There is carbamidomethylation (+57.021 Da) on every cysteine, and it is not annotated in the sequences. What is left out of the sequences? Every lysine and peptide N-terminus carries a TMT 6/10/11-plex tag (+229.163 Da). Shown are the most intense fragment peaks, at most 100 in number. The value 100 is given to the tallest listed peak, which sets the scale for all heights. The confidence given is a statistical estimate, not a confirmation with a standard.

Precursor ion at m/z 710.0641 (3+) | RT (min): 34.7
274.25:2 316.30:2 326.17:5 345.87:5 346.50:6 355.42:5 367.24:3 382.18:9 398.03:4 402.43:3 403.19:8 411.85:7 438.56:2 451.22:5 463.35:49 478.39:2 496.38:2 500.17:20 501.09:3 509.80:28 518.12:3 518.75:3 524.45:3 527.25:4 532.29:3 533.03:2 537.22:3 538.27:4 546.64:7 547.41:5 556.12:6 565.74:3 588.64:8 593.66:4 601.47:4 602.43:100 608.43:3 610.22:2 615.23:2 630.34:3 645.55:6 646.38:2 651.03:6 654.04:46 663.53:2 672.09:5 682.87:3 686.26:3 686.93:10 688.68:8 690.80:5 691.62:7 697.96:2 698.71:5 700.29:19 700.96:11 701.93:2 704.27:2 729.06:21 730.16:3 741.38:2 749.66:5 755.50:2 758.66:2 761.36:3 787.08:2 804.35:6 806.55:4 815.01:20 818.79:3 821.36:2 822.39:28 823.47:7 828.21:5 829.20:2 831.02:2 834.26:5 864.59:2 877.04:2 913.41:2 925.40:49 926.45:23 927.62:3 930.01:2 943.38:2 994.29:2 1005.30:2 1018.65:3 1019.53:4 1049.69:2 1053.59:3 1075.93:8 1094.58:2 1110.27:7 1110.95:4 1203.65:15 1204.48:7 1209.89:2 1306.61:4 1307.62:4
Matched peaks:
mz,ion
367.24,b1
403.19,y3
463.35,y9^2
500.17,y4
501.09,y4 iso1
509.80,b8^2
527.25,y10^2
537.22,b3
538.27,b9^2
602.43,b10^2
608.43,b4
615.23,y5
654.04,y13^2
700.29,b12^2
729.06,b13^2
815.01,b15^2
822.39,b6
823.47,b6 iso1
925.40,y9
926.45,y9 iso1
1018.65,b8
1203.65,b10
1204.48,b10 iso1
1306.61,y13
1307.62,y13 iso1
Best hit: HLGATLPVGQPVGGDPEVR [99%]
Calculated monoisotopic mass: 2127.1639 Da; Share of listed intensity explained: 62%; Backbone bonds with an ion: 12 of 18; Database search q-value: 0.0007; Observed mass: 2127.170 Da; Cleavage: one end was not made by the enzyme; Stretches of unproven order: L2-G3, T5-L6, P7-V8, P11-V12, E17-R19

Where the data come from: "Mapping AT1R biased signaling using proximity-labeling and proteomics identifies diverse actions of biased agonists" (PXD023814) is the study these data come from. Organism: Homo sapiens. The sample: material: cells (streptavidin-enriched proximity-labeled proteins); genotype: doxycycline-inducible AT1R-APEX overexpression; extract: biotin-streptavidin enrichment; method: TMT multiplexed labeling, Orbitrap. Proteins were cut into peptides with trypsin. The spectra were recorded with CID fragmentation. Fragments were measured at unit resolution, so match them within 0.5 m/z.